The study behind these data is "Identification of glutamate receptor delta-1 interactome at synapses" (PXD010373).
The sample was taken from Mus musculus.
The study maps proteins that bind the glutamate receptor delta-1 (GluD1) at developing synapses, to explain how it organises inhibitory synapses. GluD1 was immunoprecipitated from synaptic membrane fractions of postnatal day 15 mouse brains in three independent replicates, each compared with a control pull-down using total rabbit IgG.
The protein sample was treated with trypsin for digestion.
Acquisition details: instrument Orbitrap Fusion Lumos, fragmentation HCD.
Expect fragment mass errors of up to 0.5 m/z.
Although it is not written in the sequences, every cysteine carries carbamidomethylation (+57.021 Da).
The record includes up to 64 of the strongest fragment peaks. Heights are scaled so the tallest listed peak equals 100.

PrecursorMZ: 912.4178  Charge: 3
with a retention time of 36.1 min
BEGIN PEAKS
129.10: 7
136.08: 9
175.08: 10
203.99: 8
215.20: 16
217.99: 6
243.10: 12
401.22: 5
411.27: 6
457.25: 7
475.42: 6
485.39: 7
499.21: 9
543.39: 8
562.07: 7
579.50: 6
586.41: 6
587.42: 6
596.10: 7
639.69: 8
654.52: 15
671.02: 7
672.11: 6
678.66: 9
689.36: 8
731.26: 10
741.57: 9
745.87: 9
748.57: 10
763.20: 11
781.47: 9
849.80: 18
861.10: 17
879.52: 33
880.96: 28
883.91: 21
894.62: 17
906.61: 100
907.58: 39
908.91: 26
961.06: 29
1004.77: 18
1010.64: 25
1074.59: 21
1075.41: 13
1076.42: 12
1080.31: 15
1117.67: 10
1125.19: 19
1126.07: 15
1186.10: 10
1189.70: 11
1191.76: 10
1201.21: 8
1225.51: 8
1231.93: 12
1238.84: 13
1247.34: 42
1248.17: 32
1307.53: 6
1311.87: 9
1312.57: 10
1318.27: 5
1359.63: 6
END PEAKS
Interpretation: IEDETQVSRATQGEQDNYEMHVR
Assignment confidence: high, 99%
Elemental formula: C111H175N35O44S
Precursor error: +2.3 ppm
Explained intensity: 40%
Cleavages seen: 13 of 22
Protein match: Mediator of RNA polymerase II transcription subunit 22 (Med22, Q62276)
Protein positions: 42-64
Residues the ladder does not order: S8-Q12, G13-E14, Q15-D16, N17-M20
Peak identities: imm(Y) = 136.08, y1 = 175.08, a2 = 215.20, b2 = 243.10, y3 = 411.27, b12-H2O²⁺ = 671.02, y11²⁺ = 689.36, b16²⁺ = 894.62, precursor-H2O³⁺ = 906.61, y16²⁺ = 961.06, y17²⁺ = 1010.64, y18²⁺ = 1074.59, y19²⁺ = 1125.19, y20²⁺ = 1189.70, y9 = 1191.76, b21²⁺ = 1231.93, y21²⁺ = 1247.34, y22²⁺ = 1311.87, y11-H2O = 1359.63